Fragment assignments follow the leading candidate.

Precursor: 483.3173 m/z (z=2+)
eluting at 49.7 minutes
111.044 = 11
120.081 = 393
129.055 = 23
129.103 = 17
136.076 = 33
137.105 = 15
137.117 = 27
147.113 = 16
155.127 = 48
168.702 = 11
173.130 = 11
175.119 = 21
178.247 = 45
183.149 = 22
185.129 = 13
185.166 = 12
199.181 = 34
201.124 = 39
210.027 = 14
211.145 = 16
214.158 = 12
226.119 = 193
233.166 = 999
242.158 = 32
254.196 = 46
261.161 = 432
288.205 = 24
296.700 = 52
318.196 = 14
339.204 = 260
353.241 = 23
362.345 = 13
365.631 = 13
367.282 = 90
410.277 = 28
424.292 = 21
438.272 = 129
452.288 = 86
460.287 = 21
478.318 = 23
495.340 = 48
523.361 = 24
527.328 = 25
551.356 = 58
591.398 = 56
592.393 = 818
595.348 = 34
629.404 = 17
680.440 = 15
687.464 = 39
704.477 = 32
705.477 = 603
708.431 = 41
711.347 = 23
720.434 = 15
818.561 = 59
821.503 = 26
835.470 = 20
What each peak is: [(155.127, "y1"), (254.196, "y2"), (367.282, "y3"), (495.340, "y4"), (592.393, "y5"), (296.700, "y5²⁺"), (705.477, "y6"), (353.241, "y6²⁺"), (818.561, "y7"), (261.161, "b2"), (137.117, "y1-H2O"), (478.318, "y4-NH3"), (233.166, "a2"), (183.149, "internal IP-CO"), (211.145, "internal IP"), (226.119, "internal PQ"), (339.204, "internal IPQ"), (438.272, "internal PQIV"), (452.288, "internal IIPQ"), (120.081, "imm(F)")]
Match: FIIPQIVK[+8.0142]
Confidence: very strong, 99%
Calculated mass: 964.6201 Da
Precursor mass error: -0.0 ppm
Share of listed intensity explained: 83%
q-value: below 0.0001
Protein match: L-lactate dehydrogenase B chain (LDHB, P07195)
Location: 120-127
Neutral mass: 964.620 Da
Residues whose order the peaks leave open: none

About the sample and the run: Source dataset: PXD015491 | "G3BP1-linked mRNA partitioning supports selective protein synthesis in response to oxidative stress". Origin (species): Homo sapiens. The protease here was trypsin. Mass spectrometer Orbitrap Fusion Lumos, fragmentation HCD.